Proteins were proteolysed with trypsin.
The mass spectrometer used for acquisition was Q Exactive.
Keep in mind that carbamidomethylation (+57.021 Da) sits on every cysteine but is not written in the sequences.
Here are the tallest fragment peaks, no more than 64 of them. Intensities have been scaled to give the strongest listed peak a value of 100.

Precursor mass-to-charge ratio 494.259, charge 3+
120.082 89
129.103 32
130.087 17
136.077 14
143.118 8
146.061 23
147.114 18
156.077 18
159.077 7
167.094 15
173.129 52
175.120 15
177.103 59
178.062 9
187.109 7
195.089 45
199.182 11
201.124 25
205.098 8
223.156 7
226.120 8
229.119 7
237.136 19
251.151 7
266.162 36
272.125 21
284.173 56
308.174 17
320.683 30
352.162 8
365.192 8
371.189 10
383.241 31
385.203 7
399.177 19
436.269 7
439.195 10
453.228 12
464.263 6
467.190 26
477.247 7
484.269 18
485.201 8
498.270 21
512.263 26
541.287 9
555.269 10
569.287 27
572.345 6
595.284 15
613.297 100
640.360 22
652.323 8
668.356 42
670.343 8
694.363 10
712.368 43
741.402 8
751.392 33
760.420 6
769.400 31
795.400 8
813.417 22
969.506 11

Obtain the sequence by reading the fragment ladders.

Taking the precursor at m/z 494.259 with its charge of 3+, we get a neutral mass of 1479.755 Da.

y-ion ladder, read starting at the C-terminus, from H2O plus a proton (19.018):
y1 147.114: +128.096 = K
y2 284.173: +137.059 = H
y3 383.241: +99.068 = V
y4 498.270: +115.029 = D
y5 613.297: +115.027 = D
y6 712.368: +99.071 = V
y7 813.417: +101.049 = T
y ion 969.506: +156.089 = a gap consistent with R, or G + V
From: last y ion; to: whole peptide (MH+); difference: 511.26 = a gap, left open

For the b series, read from the N-terminus and start from a proton (1.007):
b2 205.098: +204.091 = a gap consistent with F + G
b4 399.177: +194.079 = a gap consistent with G + H
b5 512.263: +113.086 = L/I
b6 569.287: +57.024 = G
b7 668.356: +99.069 = V
b8 769.400: +101.044 = T

The steps fix [204.091 Da][194.079 Da]LGVTVDDVHK, where a mass stands for residues that they leave open. L = Leu or Ile.

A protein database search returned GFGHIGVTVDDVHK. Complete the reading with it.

204.091 = GF (calculated 204.090)
194.079 = GH (calculated 194.080)
Calculated mass 1479.747 Da; observed 1479.755 Da.

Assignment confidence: very strong, 99%
Peak annotations: 613.297 is y5; 120.082 is imm F; 177.103 is a2; 284.173 is y2; 173.129 is VT-CO internal; 195.089 is GH internal; 712.368 is y6; 668.356 is b7; 266.162 is y2-H2O; 751.392 is b8-H2O; 129.103 is y1-H2O; 383.241 is y3; 769.400 is b8; 569.287 is b6; 467.190 is DDVH internal; 512.263 is b5; 201.124 is VT internal; 813.417 is y7; 640.360 is a7; 498.270 is y4; 237.136 is VH internal; 399.177 is b4; 147.114 is y1; 484.269 is a5; 308.174 is GHI internal; 130.087 is y1-NH3; 167.094 is GH-CO internal; 595.284 is y5-H2O; 969.506 is y9; 694.363 is y6-H2O; 541.287 is a6; 352.162 is DVH internal; 365.192 is GHIG internal; 205.098 is b2; 795.400 is y7-H2O; 251.151 is HI internal; 223.156 is HI-CO internal; 385.203 is b8++